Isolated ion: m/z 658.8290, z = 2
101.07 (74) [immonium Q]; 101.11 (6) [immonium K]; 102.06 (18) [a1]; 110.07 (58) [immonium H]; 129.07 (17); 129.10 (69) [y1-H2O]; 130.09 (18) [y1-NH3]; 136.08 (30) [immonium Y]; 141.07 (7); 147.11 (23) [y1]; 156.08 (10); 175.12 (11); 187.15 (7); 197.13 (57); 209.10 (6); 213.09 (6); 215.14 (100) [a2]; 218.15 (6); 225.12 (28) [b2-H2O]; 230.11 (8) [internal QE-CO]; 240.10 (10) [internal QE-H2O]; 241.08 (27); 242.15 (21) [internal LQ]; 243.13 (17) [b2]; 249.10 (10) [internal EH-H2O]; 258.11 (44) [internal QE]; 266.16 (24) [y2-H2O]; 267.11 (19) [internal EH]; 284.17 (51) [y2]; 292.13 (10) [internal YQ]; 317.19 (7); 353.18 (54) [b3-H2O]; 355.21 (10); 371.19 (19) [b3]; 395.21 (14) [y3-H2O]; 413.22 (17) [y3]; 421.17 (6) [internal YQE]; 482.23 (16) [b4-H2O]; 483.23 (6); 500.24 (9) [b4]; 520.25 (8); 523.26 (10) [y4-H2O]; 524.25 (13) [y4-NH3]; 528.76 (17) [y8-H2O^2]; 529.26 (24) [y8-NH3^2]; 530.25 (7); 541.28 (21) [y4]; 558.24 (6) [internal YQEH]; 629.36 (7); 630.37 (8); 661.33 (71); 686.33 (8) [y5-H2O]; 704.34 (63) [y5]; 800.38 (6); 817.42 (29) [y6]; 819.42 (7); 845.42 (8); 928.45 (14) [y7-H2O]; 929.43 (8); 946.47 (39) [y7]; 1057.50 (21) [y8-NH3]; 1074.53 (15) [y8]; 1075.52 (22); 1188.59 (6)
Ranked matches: {"ELQEIYQEHK": "99%"}
Mods: none
Formula: C58H89N15O20
Cleavages seen: 8 of 9
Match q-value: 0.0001
Order taken from the database: E1-L2

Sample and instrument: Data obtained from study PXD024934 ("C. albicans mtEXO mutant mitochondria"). Source species: Candida albicans. Recorded for this sample: material: isolated mitochondria; extract: FASP trypsin digest. Proteins were subjected to digestion with trypsin. The fragmentation method was HCD, and the measurements were made on LTQ Orbitrap Elite.